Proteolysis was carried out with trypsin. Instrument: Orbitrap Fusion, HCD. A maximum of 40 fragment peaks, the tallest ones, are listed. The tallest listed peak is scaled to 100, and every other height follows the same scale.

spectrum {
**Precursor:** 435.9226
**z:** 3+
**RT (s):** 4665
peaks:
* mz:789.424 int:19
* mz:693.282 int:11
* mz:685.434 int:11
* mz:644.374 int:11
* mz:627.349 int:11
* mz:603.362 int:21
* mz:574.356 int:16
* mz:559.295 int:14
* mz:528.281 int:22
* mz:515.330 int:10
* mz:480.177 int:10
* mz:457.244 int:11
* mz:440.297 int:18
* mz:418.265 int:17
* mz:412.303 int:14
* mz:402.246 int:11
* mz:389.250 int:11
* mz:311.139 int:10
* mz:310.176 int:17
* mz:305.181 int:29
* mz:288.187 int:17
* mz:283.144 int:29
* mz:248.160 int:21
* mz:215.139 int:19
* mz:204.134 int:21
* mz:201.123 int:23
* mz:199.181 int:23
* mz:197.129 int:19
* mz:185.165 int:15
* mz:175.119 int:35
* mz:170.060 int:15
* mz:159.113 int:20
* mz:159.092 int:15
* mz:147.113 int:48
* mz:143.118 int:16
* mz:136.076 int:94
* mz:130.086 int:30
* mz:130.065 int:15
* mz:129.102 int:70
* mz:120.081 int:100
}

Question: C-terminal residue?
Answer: Lysine (K).

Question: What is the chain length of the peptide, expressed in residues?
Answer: It contains 12 residues.

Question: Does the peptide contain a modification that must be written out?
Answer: No modifications to list.

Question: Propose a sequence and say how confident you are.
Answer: IRGLYEGVLTGK, very strong

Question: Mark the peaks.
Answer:
m/z 129.10: y1-H2O
m/z 130.09: y1-NH3
m/z 136.08: immonium Y
m/z 147.11: y1
m/z 201.12: y4-NH3++
m/z 204.13: y2
m/z 305.18: y3
m/z 412.30: a4
m/z 418.27: y4
m/z 440.30: b4
m/z 574.36: y6
m/z 603.36: b5
m/z 789.42: b7

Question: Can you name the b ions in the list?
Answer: b4, b5 and b7.